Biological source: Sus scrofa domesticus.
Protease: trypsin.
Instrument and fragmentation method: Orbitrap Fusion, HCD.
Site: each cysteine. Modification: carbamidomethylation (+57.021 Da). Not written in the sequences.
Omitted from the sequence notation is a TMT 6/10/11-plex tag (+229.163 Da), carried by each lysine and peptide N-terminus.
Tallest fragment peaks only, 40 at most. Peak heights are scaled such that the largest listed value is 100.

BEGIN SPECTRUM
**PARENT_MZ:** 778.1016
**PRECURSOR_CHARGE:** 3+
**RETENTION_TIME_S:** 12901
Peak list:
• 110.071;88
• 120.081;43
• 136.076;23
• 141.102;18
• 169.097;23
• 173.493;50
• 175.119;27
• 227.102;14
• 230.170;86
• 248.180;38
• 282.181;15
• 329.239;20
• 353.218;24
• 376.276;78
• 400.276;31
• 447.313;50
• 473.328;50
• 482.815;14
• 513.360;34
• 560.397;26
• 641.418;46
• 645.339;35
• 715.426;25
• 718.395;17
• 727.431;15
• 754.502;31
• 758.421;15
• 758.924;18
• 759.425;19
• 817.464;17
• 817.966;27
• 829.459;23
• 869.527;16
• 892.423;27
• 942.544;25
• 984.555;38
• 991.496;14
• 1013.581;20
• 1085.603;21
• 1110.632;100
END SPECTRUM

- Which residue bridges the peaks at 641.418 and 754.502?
  The match is leucine or isoleucine (L/I): gap 113.084, residue mass 113.084.

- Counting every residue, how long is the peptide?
  It contains 19 residues.

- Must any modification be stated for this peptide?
  Yes. Mods: deamidation on N6.

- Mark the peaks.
  175.119 -> y1, 645.339 -> y5, 758.421 -> y6, 829.459 -> y7, 942.544 -> y8, 1013.581 -> y9, 1110.632 -> y10, 329.239 -> b1, 400.276 -> b2, 513.360 -> b3, 641.418 -> b4, 754.502 -> b5, 869.527 -> b6, 984.555 -> b7, 1085.603 -> b8, 141.102 -> int PA-CO, 169.097 -> int PA, 227.102 -> int PE, 282.181 -> int PAL, 353.218 -> int PALA, 110.071 -> immonium H, 230.170 -> whole tag

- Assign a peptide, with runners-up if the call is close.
  VAIQLN[Deamidated]DTHPALAIPELMR
Estimated confidence: 99%

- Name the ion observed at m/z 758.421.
  The signal at m/z 758.421 corresponds to y6, namely the last 6 residues (IPELMR), charge 1+.